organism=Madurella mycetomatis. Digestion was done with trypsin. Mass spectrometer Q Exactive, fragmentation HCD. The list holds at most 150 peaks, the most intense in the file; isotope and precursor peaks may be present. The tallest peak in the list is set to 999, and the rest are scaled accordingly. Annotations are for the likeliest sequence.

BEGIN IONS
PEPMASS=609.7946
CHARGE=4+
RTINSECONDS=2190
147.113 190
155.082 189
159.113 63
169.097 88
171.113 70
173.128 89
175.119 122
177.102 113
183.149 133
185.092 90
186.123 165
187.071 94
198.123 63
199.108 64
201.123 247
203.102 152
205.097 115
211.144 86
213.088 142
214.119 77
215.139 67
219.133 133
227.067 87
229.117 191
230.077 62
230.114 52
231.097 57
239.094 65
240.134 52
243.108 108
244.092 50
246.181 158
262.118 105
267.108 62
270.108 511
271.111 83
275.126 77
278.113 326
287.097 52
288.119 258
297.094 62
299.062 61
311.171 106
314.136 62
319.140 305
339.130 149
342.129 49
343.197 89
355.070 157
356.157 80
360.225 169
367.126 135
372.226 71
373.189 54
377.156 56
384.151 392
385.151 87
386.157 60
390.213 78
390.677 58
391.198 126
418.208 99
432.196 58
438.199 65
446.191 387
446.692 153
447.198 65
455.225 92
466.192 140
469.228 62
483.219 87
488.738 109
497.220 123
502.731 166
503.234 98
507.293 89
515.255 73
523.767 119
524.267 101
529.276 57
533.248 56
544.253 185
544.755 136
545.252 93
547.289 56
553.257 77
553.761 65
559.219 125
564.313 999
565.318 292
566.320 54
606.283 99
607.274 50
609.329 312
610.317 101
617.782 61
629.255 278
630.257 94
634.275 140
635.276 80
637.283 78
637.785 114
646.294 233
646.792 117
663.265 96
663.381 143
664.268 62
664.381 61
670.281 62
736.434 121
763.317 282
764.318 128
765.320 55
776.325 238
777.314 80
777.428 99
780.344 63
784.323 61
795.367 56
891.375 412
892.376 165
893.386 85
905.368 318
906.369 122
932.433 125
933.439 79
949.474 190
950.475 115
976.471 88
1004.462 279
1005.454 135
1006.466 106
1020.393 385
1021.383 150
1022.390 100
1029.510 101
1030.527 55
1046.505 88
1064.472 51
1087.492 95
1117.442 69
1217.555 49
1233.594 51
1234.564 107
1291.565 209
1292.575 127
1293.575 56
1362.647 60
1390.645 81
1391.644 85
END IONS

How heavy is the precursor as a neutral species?
That works out to 2435.149 Da: (m/z − 1.00728) × 4.

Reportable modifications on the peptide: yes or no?
No, nothing to report.

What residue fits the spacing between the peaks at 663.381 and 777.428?
Gap: 114.047 | Match: asparagine (N) | Residue mass: 114.043

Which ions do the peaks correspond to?
147.113 -> y1, 155.082 -> int(PG), 177.102 -> int(GF-CO), 186.123 -> int(NV-CO), 187.071 -> int(EG), 201.123 -> a2, 203.102 -> int(TE-CO), 205.097 -> int(GF), 213.088 -> int(TE-H2O), 214.119 -> int(NV), 215.139 -> int(LT), 229.117 -> b2, 230.077 -> int(DN), 231.097 -> int(TE), 246.181 -> y2, 262.118 -> int(FN), 267.108 -> int(HE), 270.108 -> int(PGD), 271.111 -> int(PGD) 13C, 275.126 -> int(HH), 287.097 -> int(GDN), 288.119 -> int(TEG), 311.171 -> int(GVPG), 319.140 -> int(GFN), 343.197 -> y3-NH3, 360.225 -> y3, 384.151 -> int(PGDN), 385.151 -> int(PGDN) 13C, 418.208 -> int(NVGF), 446.191 -> b7++, 446.692 -> b7++ 13C, 447.198 -> b7++ 13C2, 483.219 -> int(PGDNV), 497.220 -> b4, 502.731 -> b8++, 503.234 -> b8++ 13C, 507.293 -> y4, 515.255 -> y10-NH3++, 523.767 -> y10++, 524.267 -> y10++ 13C, 544.253 -> b9-H2O++, 544.755 -> b9-H2O++ 13C, 545.252 -> b9-H2O++ 13C2, 547.289 -> y5-NH3, 553.257 -> b9++, 553.761 -> b9++ 13C, 564.313 -> y5, 565.318 -> y5 13C, 566.320 -> y5 13C2, 606.283 -> a5, 617.782 -> b10++, 634.275 -> b5, 635.276 -> b5 13C, 637.283 -> b11-H2O++, 637.785 -> b11-NH3++, 646.294 -> b11++, 646.792 -> b11++ 13C, 663.381 -> y6, 664.381 -> y6 13C, 763.317 -> b6, 764.318 -> b6 13C, 765.320 -> b6 13C2, 777.428 -> y7, 891.375 -> b7, 892.376 -> b7 13C, 893.386 -> b7 13C2, 932.433 -> y9-NH3, 933.439 -> y9-NH3 13C, 949.474 -> y9, 950.475 -> y9 13C, 976.471 -> a8, 1004.462 -> b8, 1029.510 -> y10-NH3, 1087.492 -> b9-H2O, 1234.564 -> b10, 1291.565 -> b11, 1292.575 -> b11 13C, 1293.575 -> b11 13C2, 1362.647 -> a12, 1390.645 -> b12, 1391.644 -> b12 13C

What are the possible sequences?
VEMHHEQLTEGVPGDNVGFNVK
How sure: near certain
Other possibilities: nothing close

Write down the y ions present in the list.
y1, y2, y3, y4, y5, y6, y7, y9 and y10.

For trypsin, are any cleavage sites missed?
No site was missed.